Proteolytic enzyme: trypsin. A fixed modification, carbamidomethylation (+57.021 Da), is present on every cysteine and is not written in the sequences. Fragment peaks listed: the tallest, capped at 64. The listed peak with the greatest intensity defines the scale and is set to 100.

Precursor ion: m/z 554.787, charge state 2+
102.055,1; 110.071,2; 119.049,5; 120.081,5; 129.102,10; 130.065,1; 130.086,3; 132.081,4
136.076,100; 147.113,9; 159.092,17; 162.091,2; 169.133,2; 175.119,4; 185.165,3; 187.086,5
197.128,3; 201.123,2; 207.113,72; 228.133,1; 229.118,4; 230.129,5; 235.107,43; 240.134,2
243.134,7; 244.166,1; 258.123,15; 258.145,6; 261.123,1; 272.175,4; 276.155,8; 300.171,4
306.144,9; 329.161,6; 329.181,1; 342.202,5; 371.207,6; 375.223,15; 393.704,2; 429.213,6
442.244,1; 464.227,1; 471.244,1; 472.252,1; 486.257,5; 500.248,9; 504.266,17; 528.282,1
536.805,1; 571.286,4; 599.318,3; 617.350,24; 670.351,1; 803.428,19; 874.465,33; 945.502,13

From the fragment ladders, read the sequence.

The precursor is at m/z 554.787, its charge is 2+, and its neutral mass is 1107.559 Da.

y series read C-terminus first; origin at water plus a proton (19.018):
y1 147.113: +128.095 = K
y2 276.155: +129.042 = E
y3 375.223: +99.068 = V
y4 504.266: +129.043 = E
y5 617.350: +113.084 = L/I
y6 803.428: +186.078 = W
y7 874.465: +71.037 = A
y8 945.502: +71.037 = A
From the last y ion to the whole peptide (MH+): 163.06 = Y

b ions read from the N-terminal end; the starting point is a proton (1.007):
b2 235.107: +234.100 = tentatively A + Y, or F + S, or H + P, order unknown
b3 306.144: +71.037 = A

We match the spectrum to YAAWLEVEK, calculated mass 1107.560 Da. The mass differences alone cannot distinguish L from I.

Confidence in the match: confident
Matched peaks:
102.055  imm. E
129.102  y1-H2O
130.086  y1-NH3
136.076  imm. Y
147.113  y1
159.092  imm. W
201.123  internal EV-CO
207.113  a2
229.118  internal EV
230.129  internal AW-CO
235.107  b2
243.134  internal LE
258.123  internal AW
258.145  y2-H2O
276.155  y2
300.171  y5-H2O(2+)
306.144  b3
329.161  internal AAW
342.202  internal LEV
371.207  internal AWL
375.223  y3
393.704  y6-NH3(2+)
429.213  internal WLE
442.244  internal AAWL
471.244  internal LEVE
486.257  y4-H2O
500.248  internal AWLE
504.266  y4
528.282  internal WLEV
617.350  y5
803.428  y6
874.465  y7
945.502  y8